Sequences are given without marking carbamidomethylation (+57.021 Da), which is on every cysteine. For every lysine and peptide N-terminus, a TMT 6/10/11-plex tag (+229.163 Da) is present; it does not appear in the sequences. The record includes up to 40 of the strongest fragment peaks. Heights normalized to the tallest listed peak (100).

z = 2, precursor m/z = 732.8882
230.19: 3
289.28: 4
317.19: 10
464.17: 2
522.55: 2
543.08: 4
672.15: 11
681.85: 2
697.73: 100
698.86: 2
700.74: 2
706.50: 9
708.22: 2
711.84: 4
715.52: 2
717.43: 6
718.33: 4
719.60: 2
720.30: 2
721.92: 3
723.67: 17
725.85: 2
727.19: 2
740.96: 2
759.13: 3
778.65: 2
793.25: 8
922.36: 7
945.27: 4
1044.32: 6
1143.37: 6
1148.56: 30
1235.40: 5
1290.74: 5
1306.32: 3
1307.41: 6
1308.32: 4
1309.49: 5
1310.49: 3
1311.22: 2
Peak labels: {"b1": 317.19, "b3": 543.08, "b4": 672.15, "precursor-H2O²⁺": 723.67, "b5": 759.13, "y6": 793.25, "y7": 922.36, "b6": 945.27, "b7": 1044.32, "b8": 1143.37, "y9": 1148.56}
Likeliest peptide: SPEESWVVFR
Posterior probability: 99%
Modifications: only the fixed ones
Elemental formula: C65[13C]4H102N15[15N]O19
Error: +0.5 ppm
Bond coverage: 7 of 9
Organism: Mus musculus
Neutral mass: 1463.762 Da
Order not fixed by the main ion series: P2-E3, F9-R10

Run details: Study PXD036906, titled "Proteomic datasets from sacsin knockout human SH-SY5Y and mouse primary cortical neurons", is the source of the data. Source species: Mus musculus. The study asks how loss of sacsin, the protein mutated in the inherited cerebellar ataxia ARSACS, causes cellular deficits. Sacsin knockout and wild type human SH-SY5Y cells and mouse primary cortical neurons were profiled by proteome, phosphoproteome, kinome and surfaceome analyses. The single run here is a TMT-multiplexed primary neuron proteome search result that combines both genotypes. The digesting enzyme was trypsin. MS/MS fragmentation: CID. MS2 resolution: low (0.5 m/z tolerance).